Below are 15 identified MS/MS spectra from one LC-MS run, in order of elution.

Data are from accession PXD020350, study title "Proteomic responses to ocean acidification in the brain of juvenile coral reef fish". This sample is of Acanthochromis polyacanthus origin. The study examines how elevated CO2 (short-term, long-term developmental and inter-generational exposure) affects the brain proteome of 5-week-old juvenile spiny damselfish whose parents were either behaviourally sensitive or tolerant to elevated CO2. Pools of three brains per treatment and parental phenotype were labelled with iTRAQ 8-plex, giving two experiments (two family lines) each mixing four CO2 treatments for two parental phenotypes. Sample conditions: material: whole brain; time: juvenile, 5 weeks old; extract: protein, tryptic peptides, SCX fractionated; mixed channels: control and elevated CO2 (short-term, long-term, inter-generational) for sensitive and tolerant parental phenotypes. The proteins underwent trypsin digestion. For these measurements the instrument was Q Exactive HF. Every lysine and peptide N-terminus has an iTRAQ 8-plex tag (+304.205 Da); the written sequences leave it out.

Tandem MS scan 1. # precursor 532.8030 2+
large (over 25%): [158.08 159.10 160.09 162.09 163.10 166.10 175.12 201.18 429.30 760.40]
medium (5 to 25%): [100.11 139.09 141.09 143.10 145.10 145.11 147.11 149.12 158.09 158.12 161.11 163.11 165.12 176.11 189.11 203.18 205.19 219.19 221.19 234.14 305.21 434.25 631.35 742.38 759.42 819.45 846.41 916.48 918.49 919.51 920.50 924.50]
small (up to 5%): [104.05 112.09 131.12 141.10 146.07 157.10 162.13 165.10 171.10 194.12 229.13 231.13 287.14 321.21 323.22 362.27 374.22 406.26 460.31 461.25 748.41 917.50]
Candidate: EVASGAAR
Match confidence: 90%
Other candidates: none
Mods: only the fixed ones
Assigned peaks: imm R-NH3 112.09; y1-NH3+ 158.09; y1+ 175.12; y2-NH3+ 229.13; y5++ 231.13; y4+ 374.22; a1+ 406.26; b1+ 434.25; y5+ 461.25; y7+ 631.35; b5+ 748.41; b6+ 819.45

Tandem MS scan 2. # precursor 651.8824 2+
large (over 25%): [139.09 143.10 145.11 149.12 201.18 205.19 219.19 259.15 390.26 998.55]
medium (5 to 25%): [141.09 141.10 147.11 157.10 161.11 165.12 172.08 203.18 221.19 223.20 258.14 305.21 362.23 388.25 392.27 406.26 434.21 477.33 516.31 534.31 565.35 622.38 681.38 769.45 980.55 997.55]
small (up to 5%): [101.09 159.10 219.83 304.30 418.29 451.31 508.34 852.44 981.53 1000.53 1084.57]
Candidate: TQFGGGK
Match confidence: 90%
Other candidates: none
Mods: only the fixed ones
Assigned peaks: whole tag 305.21; b1+ 406.26; y1+ 451.31; y2+ 508.34; b2-H2O+ 516.31; b2+ 534.31; y3+ 565.35; y4+ 622.38; b3+ 681.38; y5+ 769.45; b6+ 852.44

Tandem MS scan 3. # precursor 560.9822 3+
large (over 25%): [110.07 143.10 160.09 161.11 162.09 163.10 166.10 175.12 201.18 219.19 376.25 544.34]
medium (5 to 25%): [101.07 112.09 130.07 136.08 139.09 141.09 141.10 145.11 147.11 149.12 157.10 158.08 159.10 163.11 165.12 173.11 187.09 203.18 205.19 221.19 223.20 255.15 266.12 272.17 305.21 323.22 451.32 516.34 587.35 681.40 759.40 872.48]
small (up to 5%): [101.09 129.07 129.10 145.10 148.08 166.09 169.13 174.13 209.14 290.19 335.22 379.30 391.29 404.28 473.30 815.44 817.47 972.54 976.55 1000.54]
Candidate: APAHQIGDTTLPR
Match confidence: 99%
Other candidates: none
Mods: only the fixed ones
Assigned peaks: imm Q 101.07; imm H 110.07; imm R-NH3 112.09; y1+ 175.12; y2-NH3+ 255.15; y2+ 272.17; whole tag 305.21; b1+ 376.25; b2+ 473.30; a3+ 516.34; b3+ 544.34; y5+ 587.35; b4+ 681.40; y7+ 759.40; y8+ 872.48; y9+ 1000.54

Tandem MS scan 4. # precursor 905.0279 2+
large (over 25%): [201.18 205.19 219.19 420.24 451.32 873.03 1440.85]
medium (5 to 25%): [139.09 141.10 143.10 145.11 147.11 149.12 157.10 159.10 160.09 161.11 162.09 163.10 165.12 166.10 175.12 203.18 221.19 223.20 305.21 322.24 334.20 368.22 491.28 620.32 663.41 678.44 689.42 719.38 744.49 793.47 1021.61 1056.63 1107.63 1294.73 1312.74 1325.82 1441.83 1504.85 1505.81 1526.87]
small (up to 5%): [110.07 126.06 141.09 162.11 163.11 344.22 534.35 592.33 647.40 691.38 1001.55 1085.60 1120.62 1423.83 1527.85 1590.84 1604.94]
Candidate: DLRPGSAPLM[Oxidation]K
Match confidence: 90%
Other candidates: none
Mods: oxidation on M10
Assigned peaks: whole tag 305.21; b1+ 420.24; y1+ 451.32; b3+ 689.42; y4-CH4SO+ 744.49; precursor-CH4SO++ 873.03; b7+ 1001.55; y8-CH4SO+ 1056.63; y8+ 1120.62; b10-CH4SO+ 1294.73; y10-CH4SO+ 1325.82

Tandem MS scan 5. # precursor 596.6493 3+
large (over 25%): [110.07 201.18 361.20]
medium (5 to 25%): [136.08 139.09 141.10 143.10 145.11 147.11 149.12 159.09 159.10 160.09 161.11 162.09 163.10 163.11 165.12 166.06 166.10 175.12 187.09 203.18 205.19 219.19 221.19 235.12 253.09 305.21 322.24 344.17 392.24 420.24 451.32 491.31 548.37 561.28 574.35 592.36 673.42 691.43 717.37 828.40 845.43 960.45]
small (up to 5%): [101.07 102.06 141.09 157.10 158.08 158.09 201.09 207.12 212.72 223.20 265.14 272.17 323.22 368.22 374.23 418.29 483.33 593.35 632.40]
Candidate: SVTVHDQGVAEWR
Match confidence: 99%
Other candidates: none
Mods: only the fixed ones
Assigned peaks: imm Q 101.07; imm E 102.06; imm H 110.07; internal-GV 157.10; y1-NH3+ 158.09; imm W 159.09; y1+ 175.12; internal-AE 201.09; internal-HD 253.09; y2-NH3+ 344.17; y2+ 361.20; b1+ 392.24; b2+ 491.31; y4+ 561.28; b3-H2O+ 574.35; b3+ 592.36; b4-H2O+ 673.42; b4+ 691.43; y6+ 717.37; y7-NH3+ 828.40; y7+ 845.43; y8+ 960.45

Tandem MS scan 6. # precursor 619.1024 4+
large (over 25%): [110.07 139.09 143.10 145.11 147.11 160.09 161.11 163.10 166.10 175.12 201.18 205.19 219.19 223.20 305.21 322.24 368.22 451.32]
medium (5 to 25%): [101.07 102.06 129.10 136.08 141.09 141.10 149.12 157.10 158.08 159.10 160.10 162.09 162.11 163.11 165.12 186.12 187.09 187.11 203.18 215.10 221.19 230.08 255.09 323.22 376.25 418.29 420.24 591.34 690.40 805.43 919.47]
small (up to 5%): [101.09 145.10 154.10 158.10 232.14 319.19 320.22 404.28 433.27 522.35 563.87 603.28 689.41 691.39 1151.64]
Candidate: AGTGVDNVDVDAATKK
Match confidence: 90%
Other candidates: none
Mods: only the fixed ones
Assigned peaks: whole tag 305.21; b1+ 376.25; b2+ 433.27; y1+ 451.32; y5++ 563.87; b4+ 591.34; b5+ 690.40; b6+ 805.43; b7+ 919.47

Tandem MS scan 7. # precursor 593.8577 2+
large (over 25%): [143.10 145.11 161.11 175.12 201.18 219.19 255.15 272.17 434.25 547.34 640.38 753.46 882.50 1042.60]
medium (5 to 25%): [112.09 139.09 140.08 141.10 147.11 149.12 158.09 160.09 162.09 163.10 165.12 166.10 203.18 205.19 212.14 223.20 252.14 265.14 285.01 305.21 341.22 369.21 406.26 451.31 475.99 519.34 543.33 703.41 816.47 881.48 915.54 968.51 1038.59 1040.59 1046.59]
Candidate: ELPTAVPR
Match confidence: 99%
Other candidates: none
Mods: only the fixed ones
Assigned peaks: imm R-NH3 112.09; y1-NH3+ 158.09; y1+ 175.12; y2-NH3+ 255.15; y2+ 272.17; whole tag 305.21; internal-PTAV 369.21; a1+ 406.26; b1+ 434.25; a2+ 519.34; y5+ 543.33; b2+ 547.34; y6+ 640.38; y7+ 753.46; b5+ 816.47; b6+ 915.54

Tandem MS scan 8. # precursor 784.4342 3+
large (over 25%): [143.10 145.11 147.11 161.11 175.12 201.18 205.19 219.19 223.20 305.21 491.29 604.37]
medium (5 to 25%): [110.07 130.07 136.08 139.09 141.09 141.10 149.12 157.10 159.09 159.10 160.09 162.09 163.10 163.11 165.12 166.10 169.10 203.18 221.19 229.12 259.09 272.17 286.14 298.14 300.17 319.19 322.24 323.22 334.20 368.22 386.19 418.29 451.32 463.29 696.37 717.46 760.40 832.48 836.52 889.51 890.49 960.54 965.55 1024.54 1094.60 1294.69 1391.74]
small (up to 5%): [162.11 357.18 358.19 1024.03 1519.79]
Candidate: WLLDGAPAEEETQKR
Match confidence: 99%
Other candidates: none
Mods: only the fixed ones
Assigned peaks: imm W 159.09; y1+ 175.12; internal-LDG 286.14; internal-PAE 298.14; whole tag 305.21; internal-LDGA 357.18; a1+ 463.29; b1+ 491.29; b2+ 604.37; y9++ 696.37; b3+ 717.46; y11++ 760.40; b4+ 832.48; y4+ 836.52; b5+ 889.51; b6+ 960.54; y6+ 1094.60; y8+ 1294.69; y9+ 1391.74; y11+ 1519.79

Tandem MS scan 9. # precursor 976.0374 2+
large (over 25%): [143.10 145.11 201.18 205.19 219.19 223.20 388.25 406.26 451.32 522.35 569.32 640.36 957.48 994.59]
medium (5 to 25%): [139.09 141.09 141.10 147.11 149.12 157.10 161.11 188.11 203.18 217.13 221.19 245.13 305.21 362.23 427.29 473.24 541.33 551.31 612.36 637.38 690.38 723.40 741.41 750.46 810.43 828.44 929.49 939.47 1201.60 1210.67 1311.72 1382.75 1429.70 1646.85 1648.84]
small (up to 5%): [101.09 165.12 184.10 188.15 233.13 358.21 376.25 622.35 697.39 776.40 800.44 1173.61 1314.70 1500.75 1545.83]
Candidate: TYATSEPFIDAK
Match confidence: 99%
Other candidates: none
Mods: only the fixed ones
Assigned peaks: internal-PF-CO 217.13; internal-PF 245.13; whole tag 305.21; internal-PFI 358.21; b1+ 406.26; y1+ 451.32; internal-PFID 473.24; y2+ 522.35; a2+ 541.33; b2-H2O+ 551.31; b2+ 569.32; a3+ 612.36; b3-H2O+ 622.35; y3+ 637.38; b3+ 640.36; b4-H2O+ 723.40; b4+ 741.41; y4+ 750.46; a5+ 800.44; b5-H2O+ 810.43; b5+ 828.44; a6+ 929.49; b6-H2O+ 939.47; b6+ 957.48; y6+ 994.59; a8+ 1173.61; b8+ 1201.60; y8+ 1210.67; y9+ 1311.72; y10+ 1382.75; b11+ 1500.75

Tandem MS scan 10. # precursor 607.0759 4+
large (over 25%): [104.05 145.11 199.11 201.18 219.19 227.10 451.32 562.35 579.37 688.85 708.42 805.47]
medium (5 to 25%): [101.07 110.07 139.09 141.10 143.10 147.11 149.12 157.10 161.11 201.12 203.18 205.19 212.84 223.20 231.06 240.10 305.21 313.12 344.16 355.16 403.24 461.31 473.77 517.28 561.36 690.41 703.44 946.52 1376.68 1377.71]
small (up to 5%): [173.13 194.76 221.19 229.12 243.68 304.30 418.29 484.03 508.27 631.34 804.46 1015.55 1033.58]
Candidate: RLEAGDSIDDLMPEQK
Match confidence: 99%
Other candidates: none
Mods: only the fixed ones
Assigned peaks: imm Q 101.07; imm M 104.05; internal-SI-CO 173.13; internal-PE-CO 199.11; internal-SI 201.12; internal-PE 227.10; internal-ID 229.12; internal-DD 231.06; whole tag 305.21; internal-PEQ 355.16; y4++ 403.24; y1+ 451.32; b1+ 461.31; b6++ 473.77; b7++ 517.28; y2-H2O+ 561.36; y2-NH3+ 562.35; y2+ 579.37; b9++ 631.34; b10++ 688.85; y3-H2O+ 690.41; b3+ 703.44; y3+ 708.42; y4+ 805.47; b6+ 946.52; b7-H2O+ 1015.55; b10+ 1376.68

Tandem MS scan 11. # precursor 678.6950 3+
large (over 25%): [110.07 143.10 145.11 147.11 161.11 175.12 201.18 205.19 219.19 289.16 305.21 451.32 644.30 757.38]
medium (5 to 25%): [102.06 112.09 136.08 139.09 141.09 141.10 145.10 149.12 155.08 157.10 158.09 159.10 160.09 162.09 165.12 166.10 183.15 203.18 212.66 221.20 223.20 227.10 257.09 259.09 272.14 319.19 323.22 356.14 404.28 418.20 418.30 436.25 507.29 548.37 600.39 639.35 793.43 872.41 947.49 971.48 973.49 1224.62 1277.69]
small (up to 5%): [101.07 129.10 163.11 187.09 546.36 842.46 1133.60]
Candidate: MAFRPGVVDLPEENR
Match confidence: 99%
Other candidates: none
Mods: only the fixed ones
Assigned peaks: imm E 102.06; imm R-NH3 112.09; y1-NH3+ 158.09; y1+ 175.12; y2-NH3+ 272.14; y2+ 289.16; whole tag 305.21; internal-PEE 356.14; y3+ 418.20; b1+ 436.25; b2+ 507.29; b9++ 639.35; y5+ 644.30; y6+ 757.38; b4-NH3+ 793.43; y7+ 872.41; b6-NH3+ 947.49; y8+ 971.48; y11+ 1224.62; b9+ 1277.69

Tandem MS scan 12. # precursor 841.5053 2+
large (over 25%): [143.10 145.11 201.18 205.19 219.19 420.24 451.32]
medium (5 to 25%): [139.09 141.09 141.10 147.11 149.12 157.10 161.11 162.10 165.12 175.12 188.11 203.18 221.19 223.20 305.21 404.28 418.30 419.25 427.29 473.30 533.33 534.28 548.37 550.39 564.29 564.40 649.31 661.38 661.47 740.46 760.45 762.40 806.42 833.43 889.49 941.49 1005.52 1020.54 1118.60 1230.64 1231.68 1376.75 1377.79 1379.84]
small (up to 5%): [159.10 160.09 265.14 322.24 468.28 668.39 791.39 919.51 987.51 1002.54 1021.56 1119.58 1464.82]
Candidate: NDDLATAILK
Match confidence: 90%
Other candidates: none
Mods: only the fixed ones
Assigned peaks: whole tag 305.21; b1+ 419.25; y1+ 451.32; b2+ 534.28; y2+ 564.40; b3+ 649.31; b4+ 762.40; b5+ 833.43; b7-H2O+ 987.51; b7+ 1005.52; b8+ 1118.60; b9+ 1231.68

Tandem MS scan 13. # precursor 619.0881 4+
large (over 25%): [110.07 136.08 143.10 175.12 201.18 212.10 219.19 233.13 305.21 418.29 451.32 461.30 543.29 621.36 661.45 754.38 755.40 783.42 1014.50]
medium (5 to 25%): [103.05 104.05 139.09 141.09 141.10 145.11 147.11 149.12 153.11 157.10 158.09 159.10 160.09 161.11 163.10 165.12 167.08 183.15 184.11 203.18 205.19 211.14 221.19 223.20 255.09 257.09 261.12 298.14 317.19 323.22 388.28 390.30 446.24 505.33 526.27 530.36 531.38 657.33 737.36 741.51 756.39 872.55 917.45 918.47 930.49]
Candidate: LSDYFPKPYPNPEAAR
Match confidence: 99%
Other candidates: none
Mods: only the fixed ones
Assigned peaks: imm Y 136.08; y1-NH3+ 158.09; y1+ 175.12; internal-PEA 298.14; whole tag 305.21; y3+ 317.19; a1+ 390.30; b1+ 418.29; y4+ 446.24; b2+ 505.33; y5-NH3+ 526.27; y5+ 543.29; y6+ 657.33; y7-NH3+ 737.36; y7+ 754.38; b4+ 783.42; y8+ 917.45; b5+ 930.49; y9+ 1014.50

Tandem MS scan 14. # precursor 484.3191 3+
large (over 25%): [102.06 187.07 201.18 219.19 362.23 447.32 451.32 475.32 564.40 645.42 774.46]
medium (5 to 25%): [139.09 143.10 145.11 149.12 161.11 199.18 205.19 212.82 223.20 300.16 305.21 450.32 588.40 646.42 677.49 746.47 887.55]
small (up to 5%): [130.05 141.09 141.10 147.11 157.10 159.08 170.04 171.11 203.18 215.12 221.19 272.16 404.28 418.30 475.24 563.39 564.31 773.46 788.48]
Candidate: GIIGEIIK
Match confidence: 99%
Other candidates: none
Mods: only the fixed ones
Assigned peaks: imm E 102.06; internal-GE-CO 159.08; internal-IG 171.11; internal-GE 187.07; internal-IGE 300.16; whole tag 305.21; b1+ 362.23; a2+ 447.32; y1+ 451.32; b2+ 475.32; y2+ 564.40; b3+ 588.40; b4+ 645.42; y3+ 677.49; a5+ 746.47; b5+ 774.46; b6+ 887.55

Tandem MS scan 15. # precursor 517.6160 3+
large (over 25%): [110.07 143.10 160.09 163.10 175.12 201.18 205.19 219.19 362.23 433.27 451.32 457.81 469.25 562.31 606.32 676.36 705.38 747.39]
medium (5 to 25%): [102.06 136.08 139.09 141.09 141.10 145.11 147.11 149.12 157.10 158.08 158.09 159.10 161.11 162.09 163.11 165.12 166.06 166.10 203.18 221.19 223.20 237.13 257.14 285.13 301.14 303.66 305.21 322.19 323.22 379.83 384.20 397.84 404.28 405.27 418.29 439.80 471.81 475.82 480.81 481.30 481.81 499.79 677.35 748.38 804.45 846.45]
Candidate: GAENAVVHFFR
Match confidence: 99%
Other candidates: none
Mods: only the fixed ones
Assigned peaks: imm E 102.06; imm H 110.07; y1-NH3+ 158.09; y1+ 175.12; internal-VH 237.13; internal-HF-CO 257.14; internal-HF 285.13; y4++ 303.66; y2+ 322.19; b1+ 362.23; internal-VHF 384.20; a2+ 405.27; b2+ 433.27; y3+ 469.25; b3+ 562.31; y4+ 606.32; b4+ 676.36; y5+ 705.38; b5+ 747.39; y6+ 804.45; b6+ 846.45